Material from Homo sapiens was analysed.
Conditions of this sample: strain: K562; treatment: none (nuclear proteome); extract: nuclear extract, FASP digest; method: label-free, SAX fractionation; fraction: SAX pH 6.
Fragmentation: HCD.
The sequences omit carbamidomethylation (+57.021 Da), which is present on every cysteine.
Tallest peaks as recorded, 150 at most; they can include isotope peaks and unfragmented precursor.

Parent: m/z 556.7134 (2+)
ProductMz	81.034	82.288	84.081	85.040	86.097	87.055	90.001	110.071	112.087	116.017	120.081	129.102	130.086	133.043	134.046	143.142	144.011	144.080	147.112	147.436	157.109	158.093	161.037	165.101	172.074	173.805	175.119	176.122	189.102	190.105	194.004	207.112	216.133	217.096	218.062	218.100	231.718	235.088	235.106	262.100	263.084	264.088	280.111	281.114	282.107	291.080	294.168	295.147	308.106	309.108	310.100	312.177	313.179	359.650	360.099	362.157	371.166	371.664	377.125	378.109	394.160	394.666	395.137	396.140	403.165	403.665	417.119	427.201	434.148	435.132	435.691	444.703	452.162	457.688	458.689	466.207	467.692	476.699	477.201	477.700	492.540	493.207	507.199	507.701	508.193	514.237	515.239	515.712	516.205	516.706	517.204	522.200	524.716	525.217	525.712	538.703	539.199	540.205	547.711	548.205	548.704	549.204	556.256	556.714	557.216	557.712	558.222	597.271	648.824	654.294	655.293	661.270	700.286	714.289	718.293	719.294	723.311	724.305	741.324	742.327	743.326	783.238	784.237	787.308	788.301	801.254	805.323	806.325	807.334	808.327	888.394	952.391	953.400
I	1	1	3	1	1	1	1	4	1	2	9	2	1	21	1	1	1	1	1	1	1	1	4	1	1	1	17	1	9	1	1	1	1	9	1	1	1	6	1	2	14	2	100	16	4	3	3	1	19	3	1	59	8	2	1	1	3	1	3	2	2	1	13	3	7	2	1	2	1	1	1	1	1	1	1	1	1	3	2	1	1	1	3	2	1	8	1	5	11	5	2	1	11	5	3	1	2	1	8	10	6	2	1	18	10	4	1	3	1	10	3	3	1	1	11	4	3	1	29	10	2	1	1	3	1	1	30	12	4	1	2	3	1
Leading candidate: CFSGM[Oxidation]SDHR - 99%
Modified residues: oxidation on M5; Formula: C43H65N15O16S2; Calculated mass: 1111.4175 Da; Error: -4.7 ppm; Share of listed intensity explained: 82%; Order taken from the database: none
Peak assignments: 175.119 y(1) +R, 312.177 y(2) +H, 427.201 y(3) +D, 514.237 y(4) +S, 661.270 y(5) +M[Oxidation], 718.293 y(6) +G, 359.650 y(6) 2+, 805.323 y(7) +S, 403.165 y(7) 2+, 952.391 y(8) +F, 476.699 y(8) 2+, 308.106 b(2) +CF, 395.137 b(3) +S, 452.162 b(4) +G, 801.254 b(7) +M[Oxidation]SD, 157.109 y(1)-H2O, 158.093 y(1)-NH3, 294.168 y(2)-H2O, 295.147 y(2)-NH3, 597.271 y(5)-CH4SO, 654.294 y(6)-CH4SO, 700.286 y(6)-H2O, 741.324 y(7)-CH4SO, 787.308 y(7)-H2O, 788.301 y(7)-NH3, 371.166 y(7)-CH4SO 2+, 394.160 y(7)-H2O 2+, 888.394 y(8)-CH4SO, 444.703 y(8)-CH4SO 2+, 467.692 y(8)-H2O 2+, 377.125 b(3)-H2O, 434.148 b(4)-H2O, 783.238 b(7)-H2O, 133.043 a(1), 280.111 a(2), 524.716 parent-CH4SO 2+, 547.711 parent-H2O 2+, 548.205 parent-NH3 2+, 556.714 parent 2+, 207.112 internal-FS-CO, 217.096 internal-FS-H2O, 235.106 internal-FS, 110.071 Imm-H, 112.087 Imm-R-NH3, 120.081 Imm-F, 134.046 a(1) 13C, 176.122 y(1) 13C, 218.100 internal-FS-H2O 13C, 281.114 a(2) 13C, 309.108 b(2) 13C, 313.179 y(2) 13C, 371.664 y(7)-CH4SO 2+ 13C, 396.140 b(3) 13C, 403.665 y(7) 2+ 13C, 477.201 y(8) 2+ 13C, 477.700 y(8) 2+ 13C2, 515.239 y(4) 13C, 525.217 parent-CH4SO 2+ 13C, 548.704 parent-NH3 2+ 13C, 549.204 parent-NH3 2+ 13C2, 557.216 parent 2+ 13C, 655.293 y(6)-CH4SO 13C, 719.294 y(6) 13C, 742.327 y(7)-CH4SO 13C, 743.326 y(7)-CH4SO 13C2, 784.237 b(7)-H2O 13C, 806.325 y(7) 13C, 807.334 y(7) 13C2, 953.400 y(8) 13C